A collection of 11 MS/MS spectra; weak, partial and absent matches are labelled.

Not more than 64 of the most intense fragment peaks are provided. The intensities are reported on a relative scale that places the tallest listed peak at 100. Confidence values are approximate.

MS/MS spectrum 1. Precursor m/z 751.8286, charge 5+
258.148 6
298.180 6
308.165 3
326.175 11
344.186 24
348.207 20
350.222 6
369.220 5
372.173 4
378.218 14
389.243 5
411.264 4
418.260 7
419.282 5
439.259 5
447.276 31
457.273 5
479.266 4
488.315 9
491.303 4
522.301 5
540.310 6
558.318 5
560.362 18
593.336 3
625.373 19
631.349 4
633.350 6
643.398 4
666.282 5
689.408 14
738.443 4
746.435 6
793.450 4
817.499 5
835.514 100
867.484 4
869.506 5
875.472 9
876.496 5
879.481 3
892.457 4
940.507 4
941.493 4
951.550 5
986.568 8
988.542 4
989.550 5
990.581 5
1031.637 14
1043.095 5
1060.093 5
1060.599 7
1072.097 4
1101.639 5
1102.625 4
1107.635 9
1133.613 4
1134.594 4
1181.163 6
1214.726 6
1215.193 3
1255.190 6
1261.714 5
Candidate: no confident match

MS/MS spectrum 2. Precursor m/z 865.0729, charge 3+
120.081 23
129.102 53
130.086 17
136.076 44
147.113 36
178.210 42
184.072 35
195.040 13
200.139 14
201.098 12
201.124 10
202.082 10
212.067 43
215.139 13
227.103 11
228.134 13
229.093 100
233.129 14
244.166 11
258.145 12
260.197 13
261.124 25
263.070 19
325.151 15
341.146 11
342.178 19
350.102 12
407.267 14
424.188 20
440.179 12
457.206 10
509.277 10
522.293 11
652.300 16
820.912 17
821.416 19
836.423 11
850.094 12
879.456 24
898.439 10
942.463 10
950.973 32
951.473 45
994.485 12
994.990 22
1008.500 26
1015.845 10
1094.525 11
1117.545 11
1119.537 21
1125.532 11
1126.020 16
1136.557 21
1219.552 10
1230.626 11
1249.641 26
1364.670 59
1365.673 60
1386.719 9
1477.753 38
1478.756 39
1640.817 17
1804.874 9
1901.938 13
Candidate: NNIDM(ox)SPYYIDLQENKDDFLK selected as M+2
Posterior probability: 99%
Peak identities:
b2+: 229.09
y11+ iso1: 1365.67
y11+: 1364.67
y1-H2O+: 129.10
y15++ iso1: 951.47
imm Y: 136.08
b2-NH3+: 212.07
y12+ iso1: 1478.76
y12+: 1477.75
y1+: 147.11
y15++: 950.97
y10+: 1249.64
y8+: 1008.50
int. PY: 261.12
y7+: 879.46
imm F: 120.08
y16++ iso1: 994.99
y9-NH3+: 1119.54
y9+: 1136.56
int. PYY: 424.19
int. DM(ox): 263.07
y13++ iso1: 821.42
b3+: 342.18
y13+: 1640.82
y13++: 820.91
y1-NH3+: 130.09
int. PYYID: 652.30
b3-NH3+: 325.15
int. NI-CO: 200.14
y3+: 407.27
int. PY-CO: 233.13
y2+: 260.20
int. NI: 228.13
a2+: 201.10
y16++: 994.49
int. DM(ox)S: 350.10
b4-NH3+: 440.18
y4+: 522.29
y15-NH3++: 942.46
b4+: 457.21

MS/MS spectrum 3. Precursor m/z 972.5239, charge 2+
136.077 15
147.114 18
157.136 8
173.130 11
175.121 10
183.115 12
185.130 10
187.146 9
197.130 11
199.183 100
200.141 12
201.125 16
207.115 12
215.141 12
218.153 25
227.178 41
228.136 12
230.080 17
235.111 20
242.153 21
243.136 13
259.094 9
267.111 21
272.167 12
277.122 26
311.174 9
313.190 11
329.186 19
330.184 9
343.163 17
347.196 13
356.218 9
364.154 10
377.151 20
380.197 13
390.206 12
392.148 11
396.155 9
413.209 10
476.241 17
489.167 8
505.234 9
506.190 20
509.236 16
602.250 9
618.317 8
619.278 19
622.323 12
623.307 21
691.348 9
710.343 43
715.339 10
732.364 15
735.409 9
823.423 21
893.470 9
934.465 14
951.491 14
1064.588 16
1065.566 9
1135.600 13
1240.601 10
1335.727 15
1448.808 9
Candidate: no reliable match

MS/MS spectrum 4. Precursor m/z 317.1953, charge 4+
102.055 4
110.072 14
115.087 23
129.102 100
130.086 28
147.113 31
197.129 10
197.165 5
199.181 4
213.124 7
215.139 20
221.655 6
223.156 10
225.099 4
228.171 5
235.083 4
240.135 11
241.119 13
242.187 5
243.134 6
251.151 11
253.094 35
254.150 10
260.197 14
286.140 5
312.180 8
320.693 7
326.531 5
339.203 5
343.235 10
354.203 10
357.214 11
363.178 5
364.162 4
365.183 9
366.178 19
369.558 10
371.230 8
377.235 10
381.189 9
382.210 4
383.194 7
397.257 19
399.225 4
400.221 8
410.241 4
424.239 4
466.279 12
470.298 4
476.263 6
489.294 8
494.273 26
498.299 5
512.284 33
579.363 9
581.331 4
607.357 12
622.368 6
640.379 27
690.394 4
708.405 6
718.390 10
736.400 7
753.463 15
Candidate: (ac)-VKEILKDHIK selected as M+1
Posterior probability: 90%
Peak identities:
y1-H2O+: 129.10
y4+: 512.28
y1+: 147.11
y1-NH3+: 130.09
y5+: 640.38
y4-H2O+: 494.27
int. DHI: 366.18
y3+: 397.26
imm H: 110.07
y2+: 260.20
int. LKD: 357.21
int. KDH: 381.19
y8-H2O++: 489.29
a3+: 371.23
y5-NH3++: 312.18
y5++: 320.69
y5-H2O+: 622.37
a2+: 242.19
y8++: 498.30
imm E: 102.06
b3+: 399.23
int. ILKD: 470.30

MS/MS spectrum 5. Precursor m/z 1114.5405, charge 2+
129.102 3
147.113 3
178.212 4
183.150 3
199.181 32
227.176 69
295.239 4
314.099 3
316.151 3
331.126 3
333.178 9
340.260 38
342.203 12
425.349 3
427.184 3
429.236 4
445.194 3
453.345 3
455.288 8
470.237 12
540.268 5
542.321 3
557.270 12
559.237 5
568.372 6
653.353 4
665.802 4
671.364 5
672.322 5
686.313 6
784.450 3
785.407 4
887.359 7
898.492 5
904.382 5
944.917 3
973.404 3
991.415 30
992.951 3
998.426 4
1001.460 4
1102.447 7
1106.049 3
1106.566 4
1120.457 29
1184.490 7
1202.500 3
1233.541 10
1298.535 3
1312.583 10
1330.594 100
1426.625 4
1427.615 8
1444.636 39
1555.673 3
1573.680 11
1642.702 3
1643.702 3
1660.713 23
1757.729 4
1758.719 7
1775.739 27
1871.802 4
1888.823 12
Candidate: unassigned

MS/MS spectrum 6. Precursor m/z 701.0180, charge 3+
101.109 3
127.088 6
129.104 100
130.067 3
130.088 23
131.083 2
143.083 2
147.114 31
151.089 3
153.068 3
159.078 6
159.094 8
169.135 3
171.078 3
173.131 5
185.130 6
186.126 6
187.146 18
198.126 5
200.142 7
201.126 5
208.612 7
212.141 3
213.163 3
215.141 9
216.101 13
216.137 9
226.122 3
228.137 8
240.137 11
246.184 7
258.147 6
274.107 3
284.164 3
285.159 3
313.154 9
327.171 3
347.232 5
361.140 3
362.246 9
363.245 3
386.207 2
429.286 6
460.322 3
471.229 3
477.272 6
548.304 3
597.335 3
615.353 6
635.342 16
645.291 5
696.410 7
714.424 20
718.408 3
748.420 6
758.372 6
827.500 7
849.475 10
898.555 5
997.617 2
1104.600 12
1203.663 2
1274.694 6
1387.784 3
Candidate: unassigned

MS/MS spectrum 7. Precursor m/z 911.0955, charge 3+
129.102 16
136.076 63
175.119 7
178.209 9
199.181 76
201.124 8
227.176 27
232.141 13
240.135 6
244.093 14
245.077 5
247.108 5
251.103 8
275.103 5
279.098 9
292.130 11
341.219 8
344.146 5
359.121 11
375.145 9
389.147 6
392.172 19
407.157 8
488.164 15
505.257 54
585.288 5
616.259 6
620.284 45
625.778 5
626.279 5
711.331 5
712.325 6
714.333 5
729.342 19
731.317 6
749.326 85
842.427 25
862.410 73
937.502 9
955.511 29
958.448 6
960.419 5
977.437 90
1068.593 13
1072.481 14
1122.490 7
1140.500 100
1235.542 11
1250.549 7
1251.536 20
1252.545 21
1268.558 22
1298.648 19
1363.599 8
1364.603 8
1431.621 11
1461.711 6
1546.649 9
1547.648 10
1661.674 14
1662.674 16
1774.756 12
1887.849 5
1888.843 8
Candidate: IINEDEKIIDDYQYDIEDLC(cam)GR selected as M+2
Posterior probability: 99%
Peak identities:
y9+: 1140.50
y8+: 977.44
y6+: 749.33
a2+: 199.18
y7+: 862.41
imm Y: 136.08
y4+: 505.26
y5+: 620.28
b8+: 955.51
b2+: 227.18
b7+: 842.43
y10+: 1268.56
y10-NH3+ iso1: 1252.55
y10-NH3+: 1251.54
y3+: 392.17
b11+: 1298.65
y13+ iso1: 1662.67
int. NEDE: 488.16
y13+: 1661.67
int. NE: 244.09
b9+: 1068.59
y2+: 232.14
y14+: 1774.76
int. YQ: 292.13
y11+: 1431.62
int. NED: 359.12
y12+ iso1: 1547.65
y12+: 1546.65
int. DY: 279.10
y3-NH3+: 375.15
b8-H2O+: 937.50
y15+ iso1: 1888.84
b3+: 341.22
int. DY-CO: 251.10
int. DYQ: 407.16
y1+: 175.12
y9-H2O+: 1122.49
y10-H2O+: 1250.55
int. DLC(cam): 389.15
y6-H2O+: 731.32
b12+: 1461.71
y10-H2O++ iso1: 626.28
int. IDD: 344.15
int. ED: 245.08
y8-NH3+: 960.42
b6+: 714.33
b5+: 585.29
y10-H2O++: 625.78
y15+: 1887.85

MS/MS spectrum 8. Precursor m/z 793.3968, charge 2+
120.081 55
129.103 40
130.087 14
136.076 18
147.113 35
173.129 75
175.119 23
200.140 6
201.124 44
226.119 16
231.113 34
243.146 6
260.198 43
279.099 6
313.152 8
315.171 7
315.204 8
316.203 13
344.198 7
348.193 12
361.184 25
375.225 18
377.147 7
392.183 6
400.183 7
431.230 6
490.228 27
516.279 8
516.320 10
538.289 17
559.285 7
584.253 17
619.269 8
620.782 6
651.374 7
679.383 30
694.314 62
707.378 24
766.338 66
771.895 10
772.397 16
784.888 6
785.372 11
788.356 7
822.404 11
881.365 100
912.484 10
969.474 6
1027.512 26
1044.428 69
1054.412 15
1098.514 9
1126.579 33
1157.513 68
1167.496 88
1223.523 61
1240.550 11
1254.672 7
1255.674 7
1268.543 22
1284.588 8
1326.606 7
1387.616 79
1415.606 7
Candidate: (ac)-SSN(deam)KVDNFLYDIK
Posterior probability: 80%
Could also be: (ac)-SSNKVDNFLYDIK selected as M+1 - 10%
Peak identities (first sequence):
imm F: 120.08
y2+: 260.20
y1-H2O+: 129.10
y1+: 147.11
y9+: 1126.58
int. DNFL: 490.23
y8+: 1027.51
imm Y: 136.08
y3+: 375.23
y4+: 538.29
y1-NH3+: 130.09
y7+: 912.48
y10+ iso1: 1255.67
y5+: 651.37
y10+: 1254.67
int. DNF: 377.15
int. LYD: 392.18

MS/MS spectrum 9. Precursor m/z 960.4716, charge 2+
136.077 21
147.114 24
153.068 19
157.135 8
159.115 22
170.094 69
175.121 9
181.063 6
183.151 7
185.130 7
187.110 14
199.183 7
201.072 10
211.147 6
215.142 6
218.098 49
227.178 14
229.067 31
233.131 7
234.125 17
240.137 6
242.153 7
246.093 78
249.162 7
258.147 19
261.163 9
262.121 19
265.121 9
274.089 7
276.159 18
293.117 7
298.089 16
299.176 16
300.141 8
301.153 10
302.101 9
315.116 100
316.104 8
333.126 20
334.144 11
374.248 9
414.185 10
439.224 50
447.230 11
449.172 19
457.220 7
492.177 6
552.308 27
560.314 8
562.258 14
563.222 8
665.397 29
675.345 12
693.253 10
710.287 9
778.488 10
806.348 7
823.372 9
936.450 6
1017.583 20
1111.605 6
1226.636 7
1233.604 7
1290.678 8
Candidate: NMSVNFDDAFILIYEK selected as M+1
Posterior probability: 55%
Could also be: NMSVN(deam)FDDAFILIYEK - 30%
Peak identities (first sequence):
b3-H2O+: 315.12
b2+: 246.09
y3+: 439.22
a2+: 218.10
b2-NH3+: 229.07
y5+: 665.40
y4+: 552.31
y1+: 147.11
int. SV-CO: 159.12
imm Y: 136.08
b3+: 333.13
int. FDDA: 449.17
int. NF: 262.12
y2-H2O+: 258.15
y2+: 276.16
int. NF-CO: 234.13
int. IL: 227.18
int. SV: 187.11
int. DAF: 334.14
int. DAFI: 447.23
b4-H2O+: 414.19
int. SVN: 301.15
y6+: 778.49
int. FI: 261.16
int. FIL: 374.25
int. DDA: 302.10
int. YE-CO: 265.12
b3-NH3+: 316.10
int. YE: 293.12
y10+: 1226.64
int. IL-CO: 199.18
y9+: 1111.61
int. NFDD: 492.18

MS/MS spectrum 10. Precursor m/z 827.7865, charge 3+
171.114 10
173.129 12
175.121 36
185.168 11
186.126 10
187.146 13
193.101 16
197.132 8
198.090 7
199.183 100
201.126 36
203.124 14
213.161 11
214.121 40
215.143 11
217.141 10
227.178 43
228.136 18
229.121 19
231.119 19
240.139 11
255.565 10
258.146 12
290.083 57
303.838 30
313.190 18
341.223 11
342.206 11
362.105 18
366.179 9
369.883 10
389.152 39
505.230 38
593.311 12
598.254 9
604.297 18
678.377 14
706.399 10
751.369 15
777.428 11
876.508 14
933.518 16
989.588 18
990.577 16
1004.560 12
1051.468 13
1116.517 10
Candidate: unassigned

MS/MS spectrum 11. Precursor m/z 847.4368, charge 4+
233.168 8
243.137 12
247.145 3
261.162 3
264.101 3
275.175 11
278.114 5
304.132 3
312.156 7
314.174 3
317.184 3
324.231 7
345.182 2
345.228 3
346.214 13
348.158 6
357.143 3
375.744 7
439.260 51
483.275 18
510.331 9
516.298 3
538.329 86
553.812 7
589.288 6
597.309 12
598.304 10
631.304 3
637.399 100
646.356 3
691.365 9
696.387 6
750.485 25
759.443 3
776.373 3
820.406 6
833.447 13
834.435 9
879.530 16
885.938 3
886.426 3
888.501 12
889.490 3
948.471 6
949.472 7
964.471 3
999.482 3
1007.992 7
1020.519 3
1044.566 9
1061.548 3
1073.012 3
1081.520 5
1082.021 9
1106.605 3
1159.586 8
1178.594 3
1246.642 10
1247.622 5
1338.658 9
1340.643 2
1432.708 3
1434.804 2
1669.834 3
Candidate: unassigned

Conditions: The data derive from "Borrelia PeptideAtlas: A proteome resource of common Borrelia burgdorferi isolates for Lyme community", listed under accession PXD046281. The sample was obtained from Borreliella burgdorferi.